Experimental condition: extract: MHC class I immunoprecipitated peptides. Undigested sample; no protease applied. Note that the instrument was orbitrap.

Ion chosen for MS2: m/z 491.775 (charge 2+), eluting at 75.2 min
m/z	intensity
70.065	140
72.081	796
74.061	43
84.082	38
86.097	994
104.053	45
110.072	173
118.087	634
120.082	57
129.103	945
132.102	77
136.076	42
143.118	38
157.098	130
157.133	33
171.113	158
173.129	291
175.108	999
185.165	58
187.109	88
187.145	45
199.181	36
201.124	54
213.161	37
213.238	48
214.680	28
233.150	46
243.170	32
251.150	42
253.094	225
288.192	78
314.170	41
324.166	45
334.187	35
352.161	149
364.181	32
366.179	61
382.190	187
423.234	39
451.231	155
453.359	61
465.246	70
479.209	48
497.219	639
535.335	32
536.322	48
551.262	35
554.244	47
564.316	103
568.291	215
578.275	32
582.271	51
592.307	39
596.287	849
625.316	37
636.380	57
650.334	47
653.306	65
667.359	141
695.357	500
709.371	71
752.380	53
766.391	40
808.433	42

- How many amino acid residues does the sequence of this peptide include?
  9 residues.

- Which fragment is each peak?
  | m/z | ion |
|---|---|
| 118.087 | y1 +V |
| 175.108 | y2 +G |
| 288.192 | y3 +L |
| 382.190 | b3 +MLH |
| 497.219 | b4 +D |
| 596.287 | b5 +V |
| 695.357 | b6 +V |
| 808.433 | b7 +L |
| 157.098 | y2-H2O |
| 364.181 | b3-H2O |
| 479.209 | b4-H2O |
| 578.275 | b5-H2O |
| 568.291 | a5 |
| 667.359 | a6 |
| 143.118 | internal LG-CO |
| 171.113 | internal LG |
| 185.165 | internal VL-CO |
| 213.161 | internal VL |
| 251.150 | internal LH |
| 253.094 | internal HD |
| 314.170 | internal DVV |
| 352.161 | internal HDV |
| 366.179 | internal LHD |
| 451.231 | internal HDVV |
| 465.246 | internal LHDV |
| 72.081 | Imm-V |
| 86.097 | Imm-L/I |
| 104.053 | Imm-M |
| 110.072 | Imm-H |

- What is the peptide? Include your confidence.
  MLHDVVLGV
Estimated confidence: 99%

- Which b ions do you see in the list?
  b3, b4, b5, b6 and b7.

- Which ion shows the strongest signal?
  The ion y2 accounts for m/z 175.108: the last 2 residues (GV), charge 1+.